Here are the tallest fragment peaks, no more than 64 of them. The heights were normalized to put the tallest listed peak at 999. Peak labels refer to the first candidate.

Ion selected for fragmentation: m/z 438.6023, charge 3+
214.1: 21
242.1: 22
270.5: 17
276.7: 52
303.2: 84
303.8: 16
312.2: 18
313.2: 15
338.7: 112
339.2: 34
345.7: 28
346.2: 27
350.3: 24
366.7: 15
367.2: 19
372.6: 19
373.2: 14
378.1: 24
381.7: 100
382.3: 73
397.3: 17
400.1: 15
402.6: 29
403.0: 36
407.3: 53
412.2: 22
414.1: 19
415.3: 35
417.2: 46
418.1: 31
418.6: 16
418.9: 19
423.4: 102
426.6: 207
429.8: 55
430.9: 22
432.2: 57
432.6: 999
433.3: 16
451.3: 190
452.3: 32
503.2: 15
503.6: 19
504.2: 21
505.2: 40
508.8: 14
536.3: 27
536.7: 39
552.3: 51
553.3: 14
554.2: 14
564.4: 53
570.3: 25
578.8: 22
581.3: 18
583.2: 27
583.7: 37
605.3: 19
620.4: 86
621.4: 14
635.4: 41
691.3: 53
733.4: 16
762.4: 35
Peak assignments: 338.7 is y_4-H2O++, 346.2 is b_4++, 381.7 is b_5++, 423.4 is b_6-H2O++, 432.2 is b_6++, 451.3 is y_1, 452.3 is y_1 iso1, 505.2 is b_2, 552.3 is y_2, 553.3 is y_2 iso1, 620.4 is b_3, 621.4 is b_3 iso1, 691.3 is b_4, 762.4 is b_5
Matches:
1) [TMTpro]-SLDAATK[TMTpro], probability 0.95
Modifications: a TMTpro tag on the N-terminus and a TMTpro tag on K7 | Calculated mass: 1312.7848 Da | Mass error: +0.2 ppm | Cleavages seen: 5 of 6 | Protein match: Small ribosomal subunit protein uS15 (rpsO, A0ABY3WJI7) | Taxon: Streptomyces formicae | Neutral mass: 1312.785 Da

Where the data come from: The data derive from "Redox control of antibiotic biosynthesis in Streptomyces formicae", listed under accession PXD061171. This sample is of Streptomyces formicae origin. Sample conditions: material: whole-cell biomass; medium: SFM agar; time: 5 days growth. Protease for the digest: trypsin. Instrument and fragmentation method: Orbitrap Eclipse, CID. Fragment m/z values are accurate only to about 0.5.